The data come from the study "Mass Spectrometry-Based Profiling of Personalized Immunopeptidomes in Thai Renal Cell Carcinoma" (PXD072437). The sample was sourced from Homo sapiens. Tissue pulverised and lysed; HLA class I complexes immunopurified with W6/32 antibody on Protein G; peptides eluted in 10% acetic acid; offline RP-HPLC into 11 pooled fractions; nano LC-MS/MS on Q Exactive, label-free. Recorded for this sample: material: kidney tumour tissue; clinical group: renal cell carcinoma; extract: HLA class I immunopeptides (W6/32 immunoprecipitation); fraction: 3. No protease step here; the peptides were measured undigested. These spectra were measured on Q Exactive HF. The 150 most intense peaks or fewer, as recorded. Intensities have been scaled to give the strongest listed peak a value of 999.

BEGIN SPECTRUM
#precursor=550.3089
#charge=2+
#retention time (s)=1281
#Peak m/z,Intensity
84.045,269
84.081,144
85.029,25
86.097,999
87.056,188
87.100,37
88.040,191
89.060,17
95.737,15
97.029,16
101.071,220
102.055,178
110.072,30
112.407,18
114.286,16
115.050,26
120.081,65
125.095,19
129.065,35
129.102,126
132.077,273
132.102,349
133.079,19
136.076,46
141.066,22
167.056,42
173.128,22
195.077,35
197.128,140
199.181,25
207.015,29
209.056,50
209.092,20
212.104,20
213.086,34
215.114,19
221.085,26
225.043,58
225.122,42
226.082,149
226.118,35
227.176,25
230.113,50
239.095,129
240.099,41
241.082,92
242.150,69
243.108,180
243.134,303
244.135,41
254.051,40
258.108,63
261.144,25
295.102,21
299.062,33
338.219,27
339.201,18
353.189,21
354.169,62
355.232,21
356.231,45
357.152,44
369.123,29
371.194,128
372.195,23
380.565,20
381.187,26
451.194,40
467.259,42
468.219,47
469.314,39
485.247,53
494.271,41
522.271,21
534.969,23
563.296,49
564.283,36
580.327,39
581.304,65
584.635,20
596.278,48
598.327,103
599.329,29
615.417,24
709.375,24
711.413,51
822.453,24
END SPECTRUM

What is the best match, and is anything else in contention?
  NQNKLIQEL (confidence 99%)

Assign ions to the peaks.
[(84.045, "imm E-H2O"), (84.081, "imm K-NH3"), (86.097, "imm L/I"), (87.056, "a1"), (87.100, "imm L/I 13C"), (101.071, "imm Q"), (102.055, "imm E"), (132.102, "y1"), (199.181, "internal-LI-CO"), (215.114, "a2"), (226.082, "b2-NH3"), (227.176, "internal-LI"), (230.113, "internal-QE-CO"), (240.099, "internal-QE-H2O"), (242.150, "internal-IQ"), (243.108, "b2"), (243.134, "y2-H2O"), (244.135, "y2-H2O 13C"), (258.108, "internal-QE"), (261.144, "y2"), (355.232, "internal-LIQ"), (356.231, "internal-NKL"), (357.152, "b3"), (371.194, "y3-H2O"), (372.195, "y3-H2O 13C"), (468.219, "b4-NH3"), (469.314, "internal-NKLI"), (485.247, "b4"), (581.304, "b5-NH3"), (598.327, "b5"), (599.329, "b5 13C"), (711.413, "b6"), (822.453, "b7-NH3")]

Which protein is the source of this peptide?
Early endosome antigen 1 (EEA1, Q15075), residues 1072 to 1080.

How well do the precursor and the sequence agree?
That is an error of -0.1 ppm, since the calculated m/z is 550.3089.

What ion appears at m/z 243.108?
The ion b2 gives the peak at m/z 243.108; it corresponds to the first 2 residues (NQ), charge 1+.

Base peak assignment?
m/z 86.097 is labelled imm L/I, which refers to the immonium ion of leucine or isoleucine.